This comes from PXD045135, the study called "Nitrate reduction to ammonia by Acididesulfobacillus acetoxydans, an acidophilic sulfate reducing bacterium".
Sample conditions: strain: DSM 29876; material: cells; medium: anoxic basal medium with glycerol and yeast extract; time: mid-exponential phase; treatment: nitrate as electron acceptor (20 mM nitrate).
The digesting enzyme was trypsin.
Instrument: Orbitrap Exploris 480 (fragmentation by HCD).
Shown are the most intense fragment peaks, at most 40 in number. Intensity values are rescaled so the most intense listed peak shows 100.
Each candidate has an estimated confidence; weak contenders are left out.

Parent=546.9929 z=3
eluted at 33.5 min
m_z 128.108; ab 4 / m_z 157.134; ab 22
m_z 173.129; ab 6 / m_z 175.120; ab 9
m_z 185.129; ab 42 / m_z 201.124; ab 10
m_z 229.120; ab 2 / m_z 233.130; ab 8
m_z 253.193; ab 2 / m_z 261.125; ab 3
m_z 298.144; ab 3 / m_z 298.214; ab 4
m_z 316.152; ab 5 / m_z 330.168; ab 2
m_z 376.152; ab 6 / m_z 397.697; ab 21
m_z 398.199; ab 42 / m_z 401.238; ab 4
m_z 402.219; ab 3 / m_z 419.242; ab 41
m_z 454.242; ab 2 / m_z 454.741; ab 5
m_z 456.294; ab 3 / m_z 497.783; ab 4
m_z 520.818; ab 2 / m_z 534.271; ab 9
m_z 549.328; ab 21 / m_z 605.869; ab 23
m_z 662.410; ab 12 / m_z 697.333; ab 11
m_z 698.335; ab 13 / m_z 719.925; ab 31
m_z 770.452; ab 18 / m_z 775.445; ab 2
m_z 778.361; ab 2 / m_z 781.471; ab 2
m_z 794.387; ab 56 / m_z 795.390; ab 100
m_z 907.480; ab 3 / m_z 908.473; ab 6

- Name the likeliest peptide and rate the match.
  #1 VTDILGEISGLPLRR - 99%

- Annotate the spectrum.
  175.12 [y1+] | 456.29 [y8++] | 520.82 [y9++] | 549.33 [y10++] | 605.87 [y11++] | 662.41 [y12++] | 719.93 [y13++] | 770.45 [y14++] | 201.12 [b2+] | 316.15 [b3+] | 781.47 [y7-NH3+] | 298.14 [b3-H2O+] | 173.13 [a2+] | 330.17 [internal TDI]
Likely also present: ALIPYDPFR, 2+, precursor 546.30. Ions: 185.13 [b2+] | 298.21 [b3+] | 419.24 [y3+] | 534.27 [y4+] | 697.33 [y5+] | 794.39 [y6+]